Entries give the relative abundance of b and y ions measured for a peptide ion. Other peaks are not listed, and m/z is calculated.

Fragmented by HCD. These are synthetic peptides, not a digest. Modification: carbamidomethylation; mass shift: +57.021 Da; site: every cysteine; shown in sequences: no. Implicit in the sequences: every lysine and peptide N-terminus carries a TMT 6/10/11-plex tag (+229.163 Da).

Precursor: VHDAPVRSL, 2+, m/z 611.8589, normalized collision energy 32
110.071 1 immonium H
219.134 2 y2
326.684 4 b4++
329.239 35 b1
375.211 4 b5++
424.745 2 b6++
447.743 7 y8++
466.298 9 b2
502.796 19 b7++
546.312 4 b8++
571.356 8 y5
581.324 100 b3
642.393 99 y6
652.362 18 b4
749.414 1 b5
757.420 9 y7
848.483 4 b6
894.479 22 y8

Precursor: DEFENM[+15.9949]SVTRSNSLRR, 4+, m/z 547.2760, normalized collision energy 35
175.119 66 y1
266.172 3 y4++
296.842 7 y7+++
331.220 2 y2
345.197 27 b1
363.548 15 y9+++
366.709 3 y6++
392.558 8 y10+++
441.570 11 y11+++
444.760 3 y7++
474.240 100 b2
479.584 17 y12+++
495.284 20 y8++
522.599 2 y13+++
544.818 28 y9++
571.621 2 y14+++
588.334 75 y10++
614.636 3 y15+++
621.308 92 b3
661.852 9 y11++
671.328 8 b15+++
718.873 8 y12++
750.351 65 b4
771.359 3 b11++
783.394 3 y13++
864.394 27 b5

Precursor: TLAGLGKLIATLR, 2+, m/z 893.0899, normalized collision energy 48
175.119 66 y1
288.203 13 y2
331.218 100 b1
389.251 6 y3
444.302 51 b2
460.288 10 y4
515.339 37 b3
550.366 15 b7++
550.871 3 y8++
572.361 43 b4
573.372 12 y5
606.908 7 b8++
607.413 1 y9++
663.450 3 b9++
685.445 18 b5
686.456 8 y6
698.968 2 b10++
742.466 16 b6
1043.714 2 y7
1099.724 6 b7
1100.735 4 y8
1212.808 2 b8
1213.819 2 y9
1270.841 4 y10
1325.892 1 b9
1341.878 4 y11
1454.962 4 y12

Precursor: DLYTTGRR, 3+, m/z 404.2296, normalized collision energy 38
175.119 99 y1
194.624 6 y3++
245.148 8 y4++
295.672 8 y5++
345.197 97 b1
377.204 9 y6++
388.242 9 y3
433.746 37 y7++
458.281 100 b2
489.289 10 y4
590.337 8 y5
621.345 34 b3
722.392 4 b4